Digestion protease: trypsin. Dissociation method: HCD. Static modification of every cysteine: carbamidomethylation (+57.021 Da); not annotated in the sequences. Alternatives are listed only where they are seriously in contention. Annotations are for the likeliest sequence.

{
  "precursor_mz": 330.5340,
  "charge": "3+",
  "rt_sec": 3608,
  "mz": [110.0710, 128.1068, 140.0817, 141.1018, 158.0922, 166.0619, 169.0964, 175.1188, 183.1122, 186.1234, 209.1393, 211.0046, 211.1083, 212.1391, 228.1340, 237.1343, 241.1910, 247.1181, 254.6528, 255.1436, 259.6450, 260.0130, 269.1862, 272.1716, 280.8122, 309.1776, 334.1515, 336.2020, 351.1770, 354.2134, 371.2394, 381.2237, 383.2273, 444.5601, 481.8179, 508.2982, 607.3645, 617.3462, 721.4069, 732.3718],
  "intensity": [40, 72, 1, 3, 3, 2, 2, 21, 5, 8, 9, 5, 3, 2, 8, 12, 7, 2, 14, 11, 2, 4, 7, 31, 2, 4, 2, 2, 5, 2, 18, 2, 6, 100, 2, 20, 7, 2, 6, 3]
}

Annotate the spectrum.
175.1188 (y1 +R), 272.1716 (y2 +P), 371.2394 (y3 +V), 186.1234 (y3²⁺), 508.2982 (y4 +H), 254.6528 (y4²⁺), 607.3645 (y5 +V), 721.4069 (y6 +N), 269.1862 (b2 +[+42.0106]-IL), 383.2273 (b3 +N), 158.0922 (y1-NH3), 255.1436 (y2-NH3), 354.2134 (y3-NH3), 128.1068 (a1), 241.1910 (a2), 209.1393 (internal VH-CO), 228.1340 (internal LN), 237.1343 (internal VH), 336.2020 (internal VHV), 351.1770 (internal NVH), 110.0710 (immonium H)

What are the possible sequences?
[+42.0106]-ILNVHVPR (prob. 99%)

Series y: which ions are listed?
y1, y2, y3, y4, y5 and y6.

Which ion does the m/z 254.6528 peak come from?
m/z 254.6528 represents y4²⁺, namely the last 4 residues (HVPR), charge 2+.